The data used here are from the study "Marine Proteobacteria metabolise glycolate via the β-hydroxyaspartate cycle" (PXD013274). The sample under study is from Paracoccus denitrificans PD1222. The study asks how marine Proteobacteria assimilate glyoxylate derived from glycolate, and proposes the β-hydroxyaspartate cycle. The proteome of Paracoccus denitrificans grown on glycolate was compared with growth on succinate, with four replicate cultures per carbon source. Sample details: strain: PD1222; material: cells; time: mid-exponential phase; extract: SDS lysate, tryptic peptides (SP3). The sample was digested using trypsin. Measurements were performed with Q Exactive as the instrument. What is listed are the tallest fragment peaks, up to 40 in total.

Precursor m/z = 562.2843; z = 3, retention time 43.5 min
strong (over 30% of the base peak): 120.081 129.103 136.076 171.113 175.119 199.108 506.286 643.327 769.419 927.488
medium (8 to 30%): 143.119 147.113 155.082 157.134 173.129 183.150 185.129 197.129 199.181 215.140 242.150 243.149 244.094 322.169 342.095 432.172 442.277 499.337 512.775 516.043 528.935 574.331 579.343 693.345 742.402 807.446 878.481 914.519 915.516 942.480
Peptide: TPTSDQIAEVHALM[Oxidation]R
Confidence: very high
Elemental formula: C70H117N21O25S
Bonds covered: 6 of 14
From protein: Triosephosphate isomerase (tpiA, A1BA25)
Order not shown by the fragments: T1-P2, S4-I7, A8-E9, H11-M14
Fragment annotation: 171.113 -> a2 | 175.119 -> y1 | 199.108 -> b2 | 322.169 -> y5²⁺ | 432.172 -> int(TSDQ) | 442.277 -> y4-CH4SO | 643.327 -> y5 | 693.345 -> y12²⁺ | 742.402 -> y6 | 807.446 -> y7-CH4SO | 878.481 -> y8-CH4SO | 942.480 -> y8